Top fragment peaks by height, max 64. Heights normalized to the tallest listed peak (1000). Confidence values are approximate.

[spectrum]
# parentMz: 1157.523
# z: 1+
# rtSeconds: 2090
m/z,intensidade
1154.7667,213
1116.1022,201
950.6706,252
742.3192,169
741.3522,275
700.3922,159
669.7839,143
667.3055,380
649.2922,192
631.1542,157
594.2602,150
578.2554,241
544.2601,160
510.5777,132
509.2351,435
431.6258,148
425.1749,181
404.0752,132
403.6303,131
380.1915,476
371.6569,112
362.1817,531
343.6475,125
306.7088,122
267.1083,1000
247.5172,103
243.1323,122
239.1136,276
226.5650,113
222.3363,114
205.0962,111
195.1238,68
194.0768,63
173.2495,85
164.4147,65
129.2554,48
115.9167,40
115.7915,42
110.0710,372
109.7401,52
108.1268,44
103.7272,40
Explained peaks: 205.0962 y1 +W, 649.2922 y6, 267.1083 b2 +HE, 380.1915 b3 +I, 509.2351 b4 +E, 667.3055 b6 +SA, 578.2554 b5-H2O, 239.1136 a2, 243.1323 EI internal, 110.0710 immonium H
Ranked matches:
1) HEIESAGQTW: near certain, 99%
PTMs: none
Theoretical neutral mass: 1156.5149 Da
Matched intensity: 45%
Bond coverage: 5 of 9
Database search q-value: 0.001
From protein: Periphilin-1 (PPHLN1, Q8NEY8)
Protein positions: 339-348
Species: Homo sapiens
Precursor neutral mass: 1156.516 Da
Residues the ladder does not order: H1-E2, S5-A6, G7-T9

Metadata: Sampled organism(s): Homo sapiens. Experimental condition: strain: C8166; material: T cell line cells; treatment: HIV-1 IIIB infection; extract: HLA class I-bound peptides (W6/32 immunoprecipitation). No protease digestion was performed before the peptides were measured. Instrument for these spectra: Orbitrap Fusion Lumos.